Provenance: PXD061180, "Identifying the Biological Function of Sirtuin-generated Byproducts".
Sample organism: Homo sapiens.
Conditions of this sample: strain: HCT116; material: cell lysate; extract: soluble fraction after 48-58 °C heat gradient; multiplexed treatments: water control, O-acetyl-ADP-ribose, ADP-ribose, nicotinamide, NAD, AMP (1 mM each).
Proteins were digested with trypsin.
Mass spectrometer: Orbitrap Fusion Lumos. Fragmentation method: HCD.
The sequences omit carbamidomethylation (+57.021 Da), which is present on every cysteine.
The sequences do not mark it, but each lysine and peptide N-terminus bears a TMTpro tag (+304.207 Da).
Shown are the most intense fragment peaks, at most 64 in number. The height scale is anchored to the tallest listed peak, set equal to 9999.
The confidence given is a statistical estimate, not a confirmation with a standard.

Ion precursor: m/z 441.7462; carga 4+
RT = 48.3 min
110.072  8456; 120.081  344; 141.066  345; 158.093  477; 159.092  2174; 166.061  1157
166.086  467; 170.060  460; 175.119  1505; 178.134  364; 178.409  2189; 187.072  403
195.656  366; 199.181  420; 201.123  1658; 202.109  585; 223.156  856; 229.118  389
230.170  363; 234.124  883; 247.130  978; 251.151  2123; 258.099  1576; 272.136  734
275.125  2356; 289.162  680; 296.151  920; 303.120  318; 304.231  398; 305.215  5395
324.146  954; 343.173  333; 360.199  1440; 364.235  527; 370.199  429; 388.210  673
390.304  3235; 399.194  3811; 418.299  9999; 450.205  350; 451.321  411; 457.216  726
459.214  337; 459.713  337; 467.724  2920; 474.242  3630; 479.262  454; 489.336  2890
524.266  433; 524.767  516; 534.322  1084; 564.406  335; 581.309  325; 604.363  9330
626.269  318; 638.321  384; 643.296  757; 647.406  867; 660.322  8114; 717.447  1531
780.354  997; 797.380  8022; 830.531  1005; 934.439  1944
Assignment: LADIIHHWNANR
Confidence in the match: confident, 99%
Close rivals: none close
Modified residues: only the fixed ones; Calculated mass: 1762.9552 Da; Explained intensity: 87%; Bonds covered: 11 of 11; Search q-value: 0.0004; Measured neutral mass: 1762.956 Da; Residues the ladder does not order: none
Labelled peaks: Imm-H = 110.07, y1-NH3+ = 158.09, Imm-W = 159.09, y1+ = 175.12, AD internal = 187.07, DI-CO internal = 201.12, IH-CO internal = 223.16, DI internal = 229.12, HH-CO internal = 247.13, IH internal = 251.15, y2-NH3+ = 272.14, HH internal = 275.13, y2+ = 289.16, HW-CO internal = 296.15, tag ion = 305.22, HW internal = 324.15, y3-NH3+ = 343.17, y3+ = 360.20, IIH internal = 364.24, IHH internal = 388.21, a1+ = 390.30, y6++ = 399.19, b1+ = 418.30, y4-NH3+ = 457.22, y7-NH3++ = 459.21, y7-NH3++ M+1 = 459.71, y7++ = 467.72, y4+ = 474.24, DIIH internal = 479.26, b2+ = 489.34, y8++ = 524.27, y8++ M+1 = 524.77, b3+ = 604.36, y10++ = 638.32, y5-NH3+ = 643.30, y5+ = 660.32, b4+ = 717.45, y6-NH3+ = 780.35, y6+ = 797.38, b5+ = 830.53, y7+ = 934.44